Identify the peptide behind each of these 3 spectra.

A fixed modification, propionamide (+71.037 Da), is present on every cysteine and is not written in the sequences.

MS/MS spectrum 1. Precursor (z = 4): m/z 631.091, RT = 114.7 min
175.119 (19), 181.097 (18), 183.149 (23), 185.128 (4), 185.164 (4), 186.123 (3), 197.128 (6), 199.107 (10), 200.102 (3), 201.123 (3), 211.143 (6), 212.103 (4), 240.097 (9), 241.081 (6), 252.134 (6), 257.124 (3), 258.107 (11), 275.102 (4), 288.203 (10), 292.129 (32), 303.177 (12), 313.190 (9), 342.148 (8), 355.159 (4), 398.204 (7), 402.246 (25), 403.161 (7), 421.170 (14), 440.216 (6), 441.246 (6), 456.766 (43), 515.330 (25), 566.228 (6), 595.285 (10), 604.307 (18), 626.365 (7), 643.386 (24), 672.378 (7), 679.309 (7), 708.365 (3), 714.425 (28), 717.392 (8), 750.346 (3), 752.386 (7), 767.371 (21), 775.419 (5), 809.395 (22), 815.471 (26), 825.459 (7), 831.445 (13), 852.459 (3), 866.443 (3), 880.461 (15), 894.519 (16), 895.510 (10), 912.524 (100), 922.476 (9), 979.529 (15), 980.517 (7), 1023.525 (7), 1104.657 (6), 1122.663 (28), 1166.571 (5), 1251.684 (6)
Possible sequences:
1) LAQQYYLVYQEPIPTAQLVQR (0.99)
PTMs: none | Elemental formula: C117H181N29O33 | From protein: Proteasome subunit alpha type-2 (PSMA2, P25787) | Position in protein: 93-113 | Taxon: Homo sapiens
What each peak is:
| m/z | ion |
|---|---|
| 175.12 | y1 |
| 303.18 | y2 |
| 402.25 | y3 |
| 515.33 | y4 |
| 643.39 | y5 |
| 714.43 | y6 |
| 815.47 | y7 |
| 912.52 | y8 |
| 456.77 | y8(2+) |
| 1122.66 | y10 |
| 626.37 | y11(2+) |
| 185.13 | b2 |
| 313.19 | b3 |
| 441.25 | b4 |
| 604.31 | b5 |
| 767.37 | b6 |
| 880.46 | b7 |
| 979.53 | b8 |
| 894.52 | y8-18 |
| 895.51 | y8-17 |
| 1104.66 | y10-18 |
| 750.35 | b6-17 |
| 852.46 | a7 |
| 181.10 | PT-18 internal |
| 183.15 | PI-28 internal |
| 199.11 | PT internal |
| 200.10 | AQ internal |
| 211.14 | PI internal |
| 240.10 | QE-18 internal |
| 257.12 | QQ internal |
| 258.11 | QE internal |
| 292.13 | QY internal |
| 355.16 | QEP internal |
| 398.20 | PTAQ internal |
| 403.16 | YQE-18 internal |
| 421.17 | YQE internal |
| 440.22 | YYL internal |

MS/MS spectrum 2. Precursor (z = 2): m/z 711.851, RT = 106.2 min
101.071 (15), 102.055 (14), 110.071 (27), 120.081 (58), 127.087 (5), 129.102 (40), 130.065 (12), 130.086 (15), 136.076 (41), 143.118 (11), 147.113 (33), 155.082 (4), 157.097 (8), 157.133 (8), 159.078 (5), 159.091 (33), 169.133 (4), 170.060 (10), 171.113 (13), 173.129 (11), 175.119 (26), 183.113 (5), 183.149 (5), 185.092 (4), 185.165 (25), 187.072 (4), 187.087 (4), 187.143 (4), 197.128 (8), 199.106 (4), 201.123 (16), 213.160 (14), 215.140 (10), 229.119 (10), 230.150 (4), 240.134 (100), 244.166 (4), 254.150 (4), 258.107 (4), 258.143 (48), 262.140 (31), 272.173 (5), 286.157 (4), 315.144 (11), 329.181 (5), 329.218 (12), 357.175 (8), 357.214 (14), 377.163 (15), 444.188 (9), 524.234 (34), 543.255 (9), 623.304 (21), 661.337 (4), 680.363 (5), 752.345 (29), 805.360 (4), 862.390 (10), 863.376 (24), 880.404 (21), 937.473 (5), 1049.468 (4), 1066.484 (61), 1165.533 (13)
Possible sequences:
1) GSIVWQEVFDDK (0.99)
PTMs: none | Elemental formula: C65H95N15O21 | From protein: Beta-hexosaminidase subunit beta (HEXB, P07686) | Position in protein: 401-412 | Taxon: Homo sapiens
What each peak is:
| m/z | ion |
|---|---|
| 147.11 | y1 |
| 262.14 | y2 |
| 377.16 | y3 |
| 524.23 | y4 |
| 623.30 | y5 |
| 752.35 | y6 |
| 880.40 | y7 |
| 1066.48 | y8 |
| 258.14 | b3 |
| 357.21 | b4 |
| 129.10 | y1-18 |
| 130.09 | y1-17 |
| 862.39 | y7-18 |
| 863.38 | y7-17 |
| 1049.47 | y8-17 |
| 240.13 | b3-18 |
| 230.15 | a3 |
| 329.22 | a4 |
| 173.13 | SI-28 internal |
| 183.11 | SI-18 internal |
| 185.17 | IV-28 internal |
| 201.12 | SI internal |
| 213.16 | IV internal |
| 229.12 | EV internal |
| 258.11 | QE internal |
| 286.16 | VW internal |
| 315.14 | WQ internal |
| 357.18 | QEV internal |
| 444.19 | WQE internal |
| 543.26 | VWQE internal |
| 101.07 | imm Q |
| 102.06 | imm E |
| 120.08 | imm F |
| 159.09 | imm W |

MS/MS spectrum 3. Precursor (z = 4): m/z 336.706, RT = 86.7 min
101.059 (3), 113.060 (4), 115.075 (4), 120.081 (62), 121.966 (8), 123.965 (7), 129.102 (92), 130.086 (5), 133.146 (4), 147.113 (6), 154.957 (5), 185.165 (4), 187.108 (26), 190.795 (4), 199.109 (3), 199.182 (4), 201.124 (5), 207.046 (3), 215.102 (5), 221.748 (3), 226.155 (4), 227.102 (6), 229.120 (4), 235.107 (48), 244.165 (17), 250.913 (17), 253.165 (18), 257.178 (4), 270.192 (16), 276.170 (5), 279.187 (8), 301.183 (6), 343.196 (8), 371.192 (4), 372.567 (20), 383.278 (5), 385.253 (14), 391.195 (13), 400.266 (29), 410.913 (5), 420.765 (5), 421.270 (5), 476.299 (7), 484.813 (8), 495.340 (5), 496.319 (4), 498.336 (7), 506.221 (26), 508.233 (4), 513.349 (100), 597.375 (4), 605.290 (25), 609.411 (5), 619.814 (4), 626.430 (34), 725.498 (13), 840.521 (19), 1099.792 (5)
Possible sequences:
1) LDFKDVLLRPK (0.99)
PTMs: none | Elemental formula: C63H106N16O16
What each peak is:
| m/z | ion |
|---|---|
| 147.11 | y1 |
| 244.17 | y2 |
| 400.27 | y3 |
| 513.35 | y4 |
| 257.18 | y4(2+) |
| 626.43 | y5 |
| 725.50 | y6 |
| 840.52 | y7 |
| 420.77 | y7(2+) |
| 484.81 | y8(2+) |
| 372.57 | y9(3+) |
| 410.91 | y10(3+) |
| 229.12 | b2 |
| 129.10 | y1-18 |
| 130.09 | y1-17 |
| 226.16 | y2-18 |
| 495.34 | y4-18 |
| 496.32 | y4-17 |
| 609.41 | y5-17 |
| 476.30 | y8-17(2+) |
| 201.12 | a2 |
| 187.11 | DV-28 internal |
| 215.10 | DV internal |
| 270.19 | LR internal |
| 276.17 | FK internal |
| 343.20 | KDV internal |
| 391.20 | DFK internal |
| 506.22 | DFKD internal |
| 120.08 | imm F |
| 421.27 | y7(2+)+i |

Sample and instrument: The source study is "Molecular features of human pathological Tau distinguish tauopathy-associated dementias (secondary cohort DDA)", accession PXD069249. This sample is of Homo sapiens origin. Brain homogenised, sarkosyl-insoluble fraction isolated, FASP digestion with trypsin, C18 desalting; nanoLC (120 min gradient, C18) on Q Exactive, label-free DDA with HCD. The sample: material: brain tissue, Brodmann area 39; extract: sarkosyl-insoluble fraction; clinical group: progressive supranuclear palsy. The digestion used trypsin. Spectra were recorded on Q Exactive HF using HCD fragmentation.